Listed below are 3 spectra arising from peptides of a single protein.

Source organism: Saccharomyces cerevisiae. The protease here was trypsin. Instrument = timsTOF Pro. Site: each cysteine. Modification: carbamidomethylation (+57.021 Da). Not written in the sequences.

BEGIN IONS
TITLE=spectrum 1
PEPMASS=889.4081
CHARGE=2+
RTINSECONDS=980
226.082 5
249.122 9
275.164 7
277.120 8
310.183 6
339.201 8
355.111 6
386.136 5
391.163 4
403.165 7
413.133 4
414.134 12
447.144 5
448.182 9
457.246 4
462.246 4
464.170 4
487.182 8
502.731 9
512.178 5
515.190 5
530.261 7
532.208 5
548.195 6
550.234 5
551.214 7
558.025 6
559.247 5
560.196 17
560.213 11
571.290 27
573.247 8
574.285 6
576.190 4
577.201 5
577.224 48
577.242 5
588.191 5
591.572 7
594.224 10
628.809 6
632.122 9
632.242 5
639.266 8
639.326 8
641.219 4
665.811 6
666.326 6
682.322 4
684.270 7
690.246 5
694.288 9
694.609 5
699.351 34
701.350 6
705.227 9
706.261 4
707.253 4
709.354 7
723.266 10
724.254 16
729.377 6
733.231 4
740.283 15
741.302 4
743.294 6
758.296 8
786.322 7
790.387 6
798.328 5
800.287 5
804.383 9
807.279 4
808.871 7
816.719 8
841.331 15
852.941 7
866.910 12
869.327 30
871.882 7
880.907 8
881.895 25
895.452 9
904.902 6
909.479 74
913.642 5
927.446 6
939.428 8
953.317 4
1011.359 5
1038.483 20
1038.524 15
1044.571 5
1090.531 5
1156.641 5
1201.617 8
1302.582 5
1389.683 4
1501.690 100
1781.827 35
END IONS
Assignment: FENGEYEPIQGGFYK
Est. probability: 99%
Fragment ions: a2 = 249.122 | b2 = 277.120 | internal PIQ = 339.201 | b3 = 391.163 | b4 = 448.182 | y3 = 457.246 | b5-NH3 = 560.196 | y5 = 571.290 | b5 = 577.224 | y11^2+ = 665.811 | y6-NH3 = 682.322 | y6 = 699.351 | b6-NH3 = 723.266 | b6 = 740.283 | a7 = 841.331 | b7 = 869.327 | parent-NH3^2+ = 880.907 | y8 = 909.479 | y9 = 1038.524 | y13 = 1501.690

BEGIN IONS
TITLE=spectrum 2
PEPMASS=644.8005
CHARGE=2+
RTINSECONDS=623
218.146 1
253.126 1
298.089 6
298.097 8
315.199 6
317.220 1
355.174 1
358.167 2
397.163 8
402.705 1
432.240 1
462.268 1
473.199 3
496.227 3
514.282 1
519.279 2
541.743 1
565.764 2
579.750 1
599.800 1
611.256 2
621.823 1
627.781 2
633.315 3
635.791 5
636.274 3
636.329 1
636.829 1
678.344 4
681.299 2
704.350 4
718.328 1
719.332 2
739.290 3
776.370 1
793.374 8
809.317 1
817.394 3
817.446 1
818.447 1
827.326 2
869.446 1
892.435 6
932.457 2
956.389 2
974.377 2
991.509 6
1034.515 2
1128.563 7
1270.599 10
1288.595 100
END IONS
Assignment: CHVVDESFPAK
Est. probability: 99%
Fragment ions: y2 = 218.146 | b2 = 298.097 | y3 = 315.199 | b3 = 397.163 | y4 = 462.268 | b4 = 496.227 | b5 = 611.256 | parent-H2O^2+ = 635.791 | parent-NH3^2+ = 636.274 | y6 = 678.344 | y7 = 793.374 | b7-H2O = 809.317 | b7 = 827.326 | y8 = 892.435 | b8-H2O = 956.389 | y9 = 991.509 | y10 = 1128.563 | parent = 1288.595

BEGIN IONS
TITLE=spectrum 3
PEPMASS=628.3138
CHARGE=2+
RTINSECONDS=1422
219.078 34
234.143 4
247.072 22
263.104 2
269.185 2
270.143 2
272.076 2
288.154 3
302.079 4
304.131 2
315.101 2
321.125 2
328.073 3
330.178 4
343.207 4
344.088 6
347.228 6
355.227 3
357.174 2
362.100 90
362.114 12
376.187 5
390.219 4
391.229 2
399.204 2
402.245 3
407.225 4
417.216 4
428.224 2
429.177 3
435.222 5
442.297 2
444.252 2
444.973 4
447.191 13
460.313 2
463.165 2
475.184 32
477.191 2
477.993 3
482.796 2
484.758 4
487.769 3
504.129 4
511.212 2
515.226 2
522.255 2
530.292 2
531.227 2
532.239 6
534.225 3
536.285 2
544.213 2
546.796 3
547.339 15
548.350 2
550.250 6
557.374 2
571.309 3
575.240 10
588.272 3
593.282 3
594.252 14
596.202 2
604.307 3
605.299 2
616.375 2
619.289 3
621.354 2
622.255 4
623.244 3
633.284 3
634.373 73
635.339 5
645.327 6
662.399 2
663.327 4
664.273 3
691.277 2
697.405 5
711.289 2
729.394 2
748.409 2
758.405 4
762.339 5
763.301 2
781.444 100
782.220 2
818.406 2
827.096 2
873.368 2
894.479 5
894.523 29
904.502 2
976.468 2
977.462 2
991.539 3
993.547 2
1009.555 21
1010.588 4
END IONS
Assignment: DMDLFSSIISK
Est. probability: 99%
Fragment ions: a2 = 219.078 | y2 = 234.143 | b2 = 247.072 | internal SSI-H2O = 270.143 | internal SSI = 288.154 | b3-H2O = 344.088 | y3 = 347.228 | b3 = 362.100 | internal DLF = 376.187 | y7^2+ = 391.229 | internal LFSS = 435.222 | y4-H2O = 442.297 | a4 = 447.191 | y4 = 460.313 | b4 = 475.184 | y5 = 547.339 | y6-H2O = 616.375 | b5 = 622.255 | y6 = 634.373 | b6-H2O = 691.277 | y7 = 781.444 | y8 = 894.523 | y9-H2O = 991.539 | y9 = 1009.555

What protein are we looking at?
Chromatin structure-remodeling complex protein RSC58 (RSC58, Q07979).

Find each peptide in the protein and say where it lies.
CHVVDESFPAK (28-38), FENGEYEPIQGGFYK (80-94), DMDLFSSIISK (201-211).

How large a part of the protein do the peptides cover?
In residues: 37 of 502, or 7%.